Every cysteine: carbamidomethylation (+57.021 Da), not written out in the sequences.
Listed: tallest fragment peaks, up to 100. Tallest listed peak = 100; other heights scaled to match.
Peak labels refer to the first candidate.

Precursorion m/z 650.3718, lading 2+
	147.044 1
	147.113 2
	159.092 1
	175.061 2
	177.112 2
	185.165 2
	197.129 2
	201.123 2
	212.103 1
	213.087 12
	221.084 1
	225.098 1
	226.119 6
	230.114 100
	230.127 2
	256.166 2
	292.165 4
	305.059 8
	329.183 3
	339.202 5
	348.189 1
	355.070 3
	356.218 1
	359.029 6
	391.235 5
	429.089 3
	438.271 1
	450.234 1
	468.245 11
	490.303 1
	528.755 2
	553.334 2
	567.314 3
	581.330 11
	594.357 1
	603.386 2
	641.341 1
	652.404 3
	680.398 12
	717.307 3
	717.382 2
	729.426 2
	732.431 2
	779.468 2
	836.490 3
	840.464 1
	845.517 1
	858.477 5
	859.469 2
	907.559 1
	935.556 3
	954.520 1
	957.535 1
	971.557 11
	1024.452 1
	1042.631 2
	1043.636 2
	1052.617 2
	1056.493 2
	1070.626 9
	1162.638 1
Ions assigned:
  230.114 y(2) +PN
  329.183 y(3) +V
  292.165 b(2) +YK
  391.235 b(3) +V
  729.426 b(6) +PQL
  858.477 b(7) +E
  971.557 b(8) +I
  1070.626 b(9) +V
  212.103 y(2)-H2O
  213.087 y(2)-NH3
  840.464 b(7)-H2O
  1052.617 b(9)-H2O
  1042.631 a(9)
  197.129 VP internal
  226.119 PQ internal
  339.202 PQL internal
  356.218 LEI internal
  438.271 VPQL internal
  468.245 PQLE internal
  581.330 PQLEI internal
  680.398 PQLEIV internal
  1043.636 a(9) M+1
Ranked matches:
#1 YKVPQLEIVPN: 0.99
Elemental formula: C61H98N14O17; Calculated monoisotopic mass: 1298.7234 Da; Explained intensity: 73%; Taxon: Bos taurus; Observed mass: 1298.729 Da; Specificity: one end was not made by the enzyme; Residues the ladder does not order: Y1-K2, P4-L6, P10-N11

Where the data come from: This one is from Mus musculus. Conditions of this sample: material: cerebrospinal fluid. The protein sample was treated with trypsin for digestion. Note that the data were acquired on Q Exactive HF with HCD fragmentation.